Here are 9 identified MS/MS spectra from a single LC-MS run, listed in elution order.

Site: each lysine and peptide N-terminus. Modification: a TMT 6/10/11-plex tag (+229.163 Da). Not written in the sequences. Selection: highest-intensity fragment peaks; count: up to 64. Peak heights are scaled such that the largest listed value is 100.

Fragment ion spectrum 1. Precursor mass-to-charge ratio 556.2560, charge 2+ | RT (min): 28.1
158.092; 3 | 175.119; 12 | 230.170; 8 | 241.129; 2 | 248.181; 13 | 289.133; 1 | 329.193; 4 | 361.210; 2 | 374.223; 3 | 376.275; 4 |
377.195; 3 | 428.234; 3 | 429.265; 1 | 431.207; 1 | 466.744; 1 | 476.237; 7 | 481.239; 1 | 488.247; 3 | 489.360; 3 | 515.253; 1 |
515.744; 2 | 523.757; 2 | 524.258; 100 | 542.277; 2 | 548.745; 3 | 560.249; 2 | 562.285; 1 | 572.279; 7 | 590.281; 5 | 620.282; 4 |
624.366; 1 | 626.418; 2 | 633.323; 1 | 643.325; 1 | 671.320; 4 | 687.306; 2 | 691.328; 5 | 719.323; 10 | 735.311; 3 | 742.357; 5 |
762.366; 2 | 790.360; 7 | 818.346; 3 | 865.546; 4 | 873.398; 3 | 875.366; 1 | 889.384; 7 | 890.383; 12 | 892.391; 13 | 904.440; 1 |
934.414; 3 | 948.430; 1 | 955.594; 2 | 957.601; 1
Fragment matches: 175.12 (y1), 361.21 (b1), 476.24 (b2), 590.28 (b3), 719.32 (b4), 790.36 (b5), 158.09 (y1-NH3), 329.19 (y3-CH4SO), 572.28 (y5-CH4SO), 687.31 (y6-CH4SO), 873.40 (b6-CH4SO), 562.29 (a3), 691.33 (a4), 762.37 (a5), 524.26 (prec-CH4SO^2), 230.17 (intact tag)
Best candidate: MDNEAM(+15.99)R
Conf.: highly likely, 95%
Alternatives: -

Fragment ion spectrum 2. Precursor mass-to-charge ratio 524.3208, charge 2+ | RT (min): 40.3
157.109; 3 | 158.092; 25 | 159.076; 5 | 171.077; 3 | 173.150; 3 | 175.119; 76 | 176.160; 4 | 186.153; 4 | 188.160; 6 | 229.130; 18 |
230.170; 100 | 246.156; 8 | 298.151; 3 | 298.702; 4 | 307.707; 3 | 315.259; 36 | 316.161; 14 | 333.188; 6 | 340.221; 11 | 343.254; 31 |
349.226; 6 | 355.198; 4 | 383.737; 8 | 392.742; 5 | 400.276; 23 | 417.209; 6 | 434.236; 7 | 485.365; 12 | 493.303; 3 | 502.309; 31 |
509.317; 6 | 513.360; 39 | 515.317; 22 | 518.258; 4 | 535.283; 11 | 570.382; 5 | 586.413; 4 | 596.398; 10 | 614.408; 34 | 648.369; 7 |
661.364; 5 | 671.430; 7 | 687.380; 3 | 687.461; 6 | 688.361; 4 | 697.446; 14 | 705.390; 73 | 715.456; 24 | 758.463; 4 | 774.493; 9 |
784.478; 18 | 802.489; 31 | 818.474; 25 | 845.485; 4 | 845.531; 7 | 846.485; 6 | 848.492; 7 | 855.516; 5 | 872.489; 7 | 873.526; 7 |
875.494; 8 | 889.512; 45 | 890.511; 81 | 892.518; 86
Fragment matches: 175.12 (y1), 246.16 (y2), 333.19 (y3), 434.24 (y4), 535.28 (y5), 648.37 (y6), 705.39 (y7), 343.25 (b1), 400.28 (b2), 513.36 (b3), 614.41 (b4), 715.46 (b5), 802.49 (b6), 873.53 (b7), 157.11 (y1-H2O), 158.09 (y1-NH3), 229.13 (y2-NH3), 316.16 (y3-NH3), 417.21 (y4-NH3), 518.26 (y5-NH3), 687.38 (y7-H2O), 688.36 (y7-NH3), 596.40 (b4-H2O), 697.45 (b5-H2O), 784.48 (b6-H2O), 855.52 (b7-H2O), 315.26 (a1), 485.37 (a3), 586.41 (a4), 687.46 (a5), 774.49 (a6), 845.53 (a7), 515.32 (prec-H2O^2), 159.08 (SA internal), 230.17 (intact tag)
Best candidate: IGLTTSAR
Conf.: highly likely, 90%
Alternatives: -

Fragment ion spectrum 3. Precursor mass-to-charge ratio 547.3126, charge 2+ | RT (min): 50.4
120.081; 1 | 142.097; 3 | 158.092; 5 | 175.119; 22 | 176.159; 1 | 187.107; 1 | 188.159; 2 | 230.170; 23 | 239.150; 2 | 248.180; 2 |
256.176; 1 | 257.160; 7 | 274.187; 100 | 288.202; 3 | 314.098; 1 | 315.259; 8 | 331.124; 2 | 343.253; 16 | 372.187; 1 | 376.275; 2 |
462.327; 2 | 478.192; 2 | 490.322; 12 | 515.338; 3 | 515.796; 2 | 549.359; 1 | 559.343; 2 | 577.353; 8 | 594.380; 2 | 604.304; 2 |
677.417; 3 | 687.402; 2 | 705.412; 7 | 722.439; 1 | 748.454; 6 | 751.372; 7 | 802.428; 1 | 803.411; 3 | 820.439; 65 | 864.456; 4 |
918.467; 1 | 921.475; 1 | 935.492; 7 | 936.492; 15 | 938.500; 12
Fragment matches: 175.12 (y1), 274.19 (y2), 604.30 (y5), 751.37 (y6), 343.25 (b1), 490.32 (b2), 577.35 (b3), 705.41 (b4), 820.44 (b5), 158.09 (y1-NH3), 256.18 (y2-H2O), 257.16 (y2-NH3), 372.19 (y3-NH3), 559.34 (b3-H2O), 687.40 (b4-H2O), 802.43 (b5-H2O), 803.41 (b5-NH3), 315.26 (a1), 462.33 (a2), 549.36 (a3), 677.42 (a4), 331.12 (SQD internal), 478.19 (FSQD internal), 120.08 (Imm-F), 230.17 (intact tag)
Best candidate: LFSQDVR
Conf.: almost certain, 99%
Alternatives: -

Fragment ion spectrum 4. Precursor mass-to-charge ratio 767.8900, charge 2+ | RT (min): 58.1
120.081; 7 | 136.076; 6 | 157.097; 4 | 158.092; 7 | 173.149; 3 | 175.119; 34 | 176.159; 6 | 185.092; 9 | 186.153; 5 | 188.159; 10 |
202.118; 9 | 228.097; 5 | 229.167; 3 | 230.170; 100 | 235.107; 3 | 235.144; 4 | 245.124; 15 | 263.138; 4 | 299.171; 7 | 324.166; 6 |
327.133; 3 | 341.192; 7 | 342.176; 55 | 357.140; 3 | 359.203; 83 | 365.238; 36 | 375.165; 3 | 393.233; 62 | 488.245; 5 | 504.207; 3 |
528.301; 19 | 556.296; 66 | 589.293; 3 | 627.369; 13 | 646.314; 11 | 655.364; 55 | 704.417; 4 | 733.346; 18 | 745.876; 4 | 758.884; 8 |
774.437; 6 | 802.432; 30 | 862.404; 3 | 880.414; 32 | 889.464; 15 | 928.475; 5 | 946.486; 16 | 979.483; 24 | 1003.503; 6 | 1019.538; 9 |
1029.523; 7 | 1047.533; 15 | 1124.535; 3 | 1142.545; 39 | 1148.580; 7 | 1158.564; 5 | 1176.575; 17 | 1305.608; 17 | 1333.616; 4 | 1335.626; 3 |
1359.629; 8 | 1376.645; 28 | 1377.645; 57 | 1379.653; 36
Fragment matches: 175.12 (y1), 359.20 (y3), 488.25 (y4), 589.29 (y5), 646.31 (y6), 733.35 (y7), 880.41 (y8), 979.48 (y9), 1142.55 (y10), 393.23 (b1), 556.30 (b2), 655.36 (b3), 802.43 (b4), 889.46 (b5), 946.49 (b6), 1047.53 (b7), 1176.58 (b8), 158.09 (y1-NH3), 245.12 (y2-NH3), 341.19 (y3-H2O), 342.18 (y3-NH3), 862.40 (y8-H2O), 1124.54 (y10-H2O), 928.48 (b6-H2O), 1029.52 (b7-H2O), 1158.56 (b8-H2O), 365.24 (a1), 528.30 (a2), 627.37 (a3), 774.44 (a4), 1019.54 (a7), 1148.58 (a8), 758.88 (prec-H2O^2), 157.10 (PS-CO internal), 185.09 (PS internal), 235.11 (FS internal), 235.14 (YV-CO internal), 263.14 (YV internal), 120.08 (Imm-F), 136.08 (Imm-Y), 230.17 (intact tag)
Best candidate: YYVFSGTEPSR
Conf.: almost certain, 99%
Alternatives: -

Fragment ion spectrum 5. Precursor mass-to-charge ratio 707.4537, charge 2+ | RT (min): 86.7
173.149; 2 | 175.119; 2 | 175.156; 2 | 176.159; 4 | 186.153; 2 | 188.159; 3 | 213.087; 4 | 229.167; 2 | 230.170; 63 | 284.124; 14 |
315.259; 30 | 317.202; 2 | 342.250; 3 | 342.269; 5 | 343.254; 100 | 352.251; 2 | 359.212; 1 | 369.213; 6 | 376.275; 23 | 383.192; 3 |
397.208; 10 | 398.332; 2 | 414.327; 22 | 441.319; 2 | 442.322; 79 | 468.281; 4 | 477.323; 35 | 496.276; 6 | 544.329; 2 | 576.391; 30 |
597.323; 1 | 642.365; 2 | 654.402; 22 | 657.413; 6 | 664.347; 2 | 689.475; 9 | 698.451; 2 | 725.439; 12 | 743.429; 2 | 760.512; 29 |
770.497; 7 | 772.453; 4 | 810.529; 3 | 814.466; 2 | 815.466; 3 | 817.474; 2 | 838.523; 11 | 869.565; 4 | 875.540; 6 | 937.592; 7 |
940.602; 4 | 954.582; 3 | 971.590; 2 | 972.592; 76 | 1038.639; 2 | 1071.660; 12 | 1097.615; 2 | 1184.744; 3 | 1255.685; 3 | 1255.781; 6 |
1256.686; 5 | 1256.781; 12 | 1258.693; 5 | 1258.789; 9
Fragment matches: 376.28 (y1), 477.32 (y2), 576.39 (y3), 689.48 (y4), 760.51 (y5), 875.54 (y6), 972.59 (y7), 1071.66 (y8), 343.25 (b1), 442.32 (b2), 654.40 (b4), 725.44 (b5), 838.52 (b6), 937.59 (b7), 1038.64 (b8), 954.58 (y7-H2O), 315.26 (a1), 414.33 (a2), 810.53 (a6), 698.45 (prec-H2O^2), 213.09 (PD internal), 284.12 (PDA internal), 383.19 (VPDA internal), 397.21 (PDAI internal), 496.28 (PDAIV internal), 597.32 (PDAIVT internal), 230.17 (intact tag)
Best candidate: LVPDAIVTK
Conf.: almost certain, 99%
Alternatives: -

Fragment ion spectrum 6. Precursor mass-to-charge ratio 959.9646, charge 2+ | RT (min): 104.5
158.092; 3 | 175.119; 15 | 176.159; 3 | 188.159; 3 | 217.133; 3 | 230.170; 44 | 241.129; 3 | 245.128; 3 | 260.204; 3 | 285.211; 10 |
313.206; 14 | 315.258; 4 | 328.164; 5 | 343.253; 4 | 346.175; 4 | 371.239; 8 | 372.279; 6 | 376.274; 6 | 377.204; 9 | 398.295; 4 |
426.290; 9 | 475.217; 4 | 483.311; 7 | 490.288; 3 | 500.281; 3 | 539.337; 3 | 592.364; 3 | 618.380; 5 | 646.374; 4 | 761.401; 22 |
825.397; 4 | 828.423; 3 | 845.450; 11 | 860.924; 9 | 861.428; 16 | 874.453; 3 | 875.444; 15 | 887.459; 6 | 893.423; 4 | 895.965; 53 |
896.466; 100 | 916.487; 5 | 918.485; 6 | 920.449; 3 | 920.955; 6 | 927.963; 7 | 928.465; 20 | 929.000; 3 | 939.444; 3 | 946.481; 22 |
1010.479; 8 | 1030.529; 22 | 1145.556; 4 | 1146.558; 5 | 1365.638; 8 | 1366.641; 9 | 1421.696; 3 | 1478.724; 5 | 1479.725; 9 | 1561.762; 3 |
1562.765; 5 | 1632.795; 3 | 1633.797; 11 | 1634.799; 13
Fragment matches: 175.12 (y1), 377.20 (b1), 490.29 (b2), 825.40 (b5), 939.44 (b6), 1010.48 (b7), 158.09 (y1-NH3), 371.24 (y3-CH4SO), 500.28 (y4-CH4SO), 845.45 (y7-CH4SO), 916.49 (y8-CH4SO), 1030.53 (y9-CH4SO), 1145.56 (y10-CH4SO), 1365.64 (y12-CH4SO), 1478.72 (y13-CH4SO), 426.29 (b2-CH4SO), 483.31 (b3-CH4SO), 646.37 (b4-CH4SO), 761.40 (b5-CH4SO), 875.44 (b6-CH4SO), 946.48 (b7-CH4SO), 927.96 (prec-CH4SO^2), 230.17 (intact tag), 1146.56 (y10-CH4SO+i), 1366.64 (y12-CH4SO+i)
Best candidate: M(+15.99)LGYDNAPFTELM(+15.99)R
Conf.: highly likely, 90%
Alternatives: -

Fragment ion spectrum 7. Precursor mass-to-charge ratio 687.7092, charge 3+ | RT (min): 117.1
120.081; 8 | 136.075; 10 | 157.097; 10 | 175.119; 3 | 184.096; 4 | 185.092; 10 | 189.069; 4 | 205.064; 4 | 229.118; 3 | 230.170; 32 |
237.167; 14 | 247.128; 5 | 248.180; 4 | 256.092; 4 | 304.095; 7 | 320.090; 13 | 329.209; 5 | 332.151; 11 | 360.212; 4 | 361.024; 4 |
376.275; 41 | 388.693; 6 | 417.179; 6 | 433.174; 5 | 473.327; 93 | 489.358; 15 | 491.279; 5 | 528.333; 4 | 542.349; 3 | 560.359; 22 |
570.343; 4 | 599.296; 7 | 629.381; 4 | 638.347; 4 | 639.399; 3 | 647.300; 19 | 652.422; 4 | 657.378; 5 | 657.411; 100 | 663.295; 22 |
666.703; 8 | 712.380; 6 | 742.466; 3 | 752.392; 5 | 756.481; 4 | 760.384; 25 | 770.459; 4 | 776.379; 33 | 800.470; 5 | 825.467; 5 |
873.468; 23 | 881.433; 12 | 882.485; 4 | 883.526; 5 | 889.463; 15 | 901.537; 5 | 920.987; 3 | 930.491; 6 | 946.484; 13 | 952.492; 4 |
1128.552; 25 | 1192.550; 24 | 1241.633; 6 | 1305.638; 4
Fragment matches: 376.28 (y1), 473.33 (y2), 237.17 (y2^2), 560.36 (y3), 657.41 (y4), 329.21 (y4^2), 756.48 (y5), 663.30 (b4), 776.38 (b5), 889.46 (b6), 946.48 (b7), 1192.55 (b9), 1305.64 (b10), 542.35 (y3-H2O), 639.40 (y4-H2O), 599.30 (b4-CH4SO), 712.38 (b5-CH4SO), 825.47 (b6-CH4SO), 882.49 (b7-CH4SO), 1128.55 (b9-CH4SO), 1241.63 (b10-CH4SO), 157.10 (PS-CO internal), 185.09 (PS internal), 189.07 (GM internal), 229.12 (DL internal), 304.10 (GMD internal), 417.18 (LGMD internal), 230.17 (intact tag)
Best candidate: GM(+15.99)NDLLGMDLVPSPK
Conf.: almost certain, 99%
Alternatives: -

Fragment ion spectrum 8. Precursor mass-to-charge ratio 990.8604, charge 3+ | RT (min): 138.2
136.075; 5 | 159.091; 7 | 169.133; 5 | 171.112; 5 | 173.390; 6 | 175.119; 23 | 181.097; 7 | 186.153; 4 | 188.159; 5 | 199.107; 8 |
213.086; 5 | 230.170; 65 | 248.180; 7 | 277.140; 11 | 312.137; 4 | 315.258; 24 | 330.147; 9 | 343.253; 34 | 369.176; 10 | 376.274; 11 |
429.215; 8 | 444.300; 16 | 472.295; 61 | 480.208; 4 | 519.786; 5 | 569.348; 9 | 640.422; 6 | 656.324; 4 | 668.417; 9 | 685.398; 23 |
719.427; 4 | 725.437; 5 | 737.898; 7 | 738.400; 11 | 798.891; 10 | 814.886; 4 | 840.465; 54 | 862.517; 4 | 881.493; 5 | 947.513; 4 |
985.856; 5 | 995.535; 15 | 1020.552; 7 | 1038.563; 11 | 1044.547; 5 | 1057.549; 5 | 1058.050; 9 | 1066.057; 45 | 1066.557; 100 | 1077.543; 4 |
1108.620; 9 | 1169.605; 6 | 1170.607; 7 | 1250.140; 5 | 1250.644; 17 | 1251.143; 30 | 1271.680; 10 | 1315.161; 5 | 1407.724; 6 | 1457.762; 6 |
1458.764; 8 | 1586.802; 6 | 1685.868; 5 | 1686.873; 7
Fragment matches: 175.12 (y1), 685.40 (y7), 737.90 (y13^2), 1066.06 (y19^2), 1250.14 (y23^2), 343.25 (b1), 472.30 (b2), 569.35 (b3), 668.42 (b4), 725.44 (b5), 840.47 (b6), 1038.56 (b8), 1169.61 (b9), 881.49 (y9-NH3), 995.54 (y10-NH3), 1108.62 (y11-NH3), 1271.68 (y12-NH3), 1457.76 (y13-NH3), 1586.80 (y14-NH3), 1685.87 (y15-NH3), 1057.55 (y19-NH3^2), 1020.55 (b8-H2O), 315.26 (a1), 444.30 (a2), 640.42 (a4), 171.11 (PT-CO internal), 181.10 (PT-H2O internal), 199.11 (PT internal), 213.09 (DP internal), 312.14 (PTM-H2O internal), 330.15 (PTM internal), 369.18 (PVGD internal), 429.22 (PTMV internal), 136.08 (Imm-Y), 159.09 (Imm-W), 230.17 (intact tag), 738.40 (y13^2+i), 1058.05 (y19-NH3^2+i), 1066.56 (y19^2+i), 1170.61 (b9+i), 1458.76 (y13-NH3+i), 1686.87 (y15-NH3+i)
Best candidate: IEPVGDPTMVVEWYLNGRPLAASAR
Conf.: highly likely, 90%
Alternatives: -

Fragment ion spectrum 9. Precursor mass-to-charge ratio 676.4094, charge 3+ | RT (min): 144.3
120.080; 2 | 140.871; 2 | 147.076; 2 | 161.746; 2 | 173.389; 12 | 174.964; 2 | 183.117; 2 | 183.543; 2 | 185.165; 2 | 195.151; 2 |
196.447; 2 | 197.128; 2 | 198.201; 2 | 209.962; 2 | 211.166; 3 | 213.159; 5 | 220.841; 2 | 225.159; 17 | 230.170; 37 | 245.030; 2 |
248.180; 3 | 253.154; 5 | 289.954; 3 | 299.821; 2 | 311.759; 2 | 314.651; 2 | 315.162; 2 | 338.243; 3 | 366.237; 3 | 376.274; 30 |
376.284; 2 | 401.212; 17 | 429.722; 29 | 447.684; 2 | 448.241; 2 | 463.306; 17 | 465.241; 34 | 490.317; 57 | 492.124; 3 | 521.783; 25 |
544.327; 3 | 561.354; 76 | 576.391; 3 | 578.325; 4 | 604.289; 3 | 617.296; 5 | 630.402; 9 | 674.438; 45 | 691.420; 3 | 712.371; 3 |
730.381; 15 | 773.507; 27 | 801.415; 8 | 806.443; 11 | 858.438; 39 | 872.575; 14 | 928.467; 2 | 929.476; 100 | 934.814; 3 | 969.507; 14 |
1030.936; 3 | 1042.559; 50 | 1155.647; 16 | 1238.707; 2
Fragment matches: 376.27 (y1), 490.32 (y2), 561.35 (y3), 674.44 (y4), 773.51 (y5), 872.58 (y6), 617.30 (b3), 730.38 (b4), 801.42 (b5), 858.44 (b6), 929.48 (b7), 1042.56 (b8), 1155.65 (b9), 544.33 (y3-NH3), 712.37 (b4-H2O), 185.17 (LV-CO internal), 213.16 (LV internal), 230.17 (intact tag)
Best candidate: EEELAGAILVVLANK
Conf.: almost certain, 99%
Alternatives: -

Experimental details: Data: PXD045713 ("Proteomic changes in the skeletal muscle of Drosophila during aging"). Organism(s): Drosophila melanogaster. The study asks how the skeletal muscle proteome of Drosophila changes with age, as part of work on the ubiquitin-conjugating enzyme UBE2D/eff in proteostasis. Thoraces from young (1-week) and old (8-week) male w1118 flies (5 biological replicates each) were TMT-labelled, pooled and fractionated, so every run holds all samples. Sample details: run type: fraction series; strain: w1118; material: thorax (skeletal muscle), male; mixed conditions: age 1 week and 8 weeks; fraction: 2. Digestion protease: trypsin. Acquisition: HCD on Orbitrap Fusion.